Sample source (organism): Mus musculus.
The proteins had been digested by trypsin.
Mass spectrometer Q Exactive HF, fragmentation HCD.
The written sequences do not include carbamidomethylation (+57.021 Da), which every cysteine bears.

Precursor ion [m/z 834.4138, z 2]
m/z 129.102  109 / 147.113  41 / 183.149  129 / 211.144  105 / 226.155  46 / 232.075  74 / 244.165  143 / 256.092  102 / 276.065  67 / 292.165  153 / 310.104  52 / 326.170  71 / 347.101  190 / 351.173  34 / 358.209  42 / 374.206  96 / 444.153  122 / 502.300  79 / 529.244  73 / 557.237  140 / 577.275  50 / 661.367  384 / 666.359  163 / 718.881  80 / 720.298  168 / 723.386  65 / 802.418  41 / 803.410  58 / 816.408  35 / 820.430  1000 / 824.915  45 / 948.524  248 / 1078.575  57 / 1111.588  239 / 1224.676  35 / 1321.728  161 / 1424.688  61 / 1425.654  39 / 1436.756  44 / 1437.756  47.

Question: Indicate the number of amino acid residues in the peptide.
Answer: 15 residues.

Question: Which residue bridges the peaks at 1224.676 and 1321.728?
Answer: A difference of 97.052 is observed; it matches proline (P), residue mass 97.053.

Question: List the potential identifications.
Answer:
#1 ACDPIYKPGPPNNPK (prob. 99%)

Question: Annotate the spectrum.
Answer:
m/z 129.10: y1-H2O
m/z 147.11: y1
m/z 183.15: internal PI-CO
m/z 211.14: internal PI
m/z 226.16: y2-H2O
m/z 232.08: b2
m/z 244.17: y2
m/z 276.07: internal CD
m/z 292.17: internal YK
m/z 326.17: internal DPI
m/z 347.10: b3
m/z 358.21: y3
m/z 374.21: internal PIY
m/z 444.15: b4
m/z 502.30: internal PIYK
m/z 529.24: a5
m/z 557.24: b5
m/z 577.28: internal PGPPNN
m/z 661.37: y12(2+)
m/z 666.36: y6
m/z 718.88: y13(2+)
m/z 720.30: b6
m/z 803.41: y8-NH3
m/z 820.43: y8
m/z 948.52: y9
m/z 1111.59: y10
m/z 1224.68: y11
m/z 1321.73: y12
m/z 1436.76: y13
m/z 1437.76: y13 iso1

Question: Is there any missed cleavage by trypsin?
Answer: No site was missed.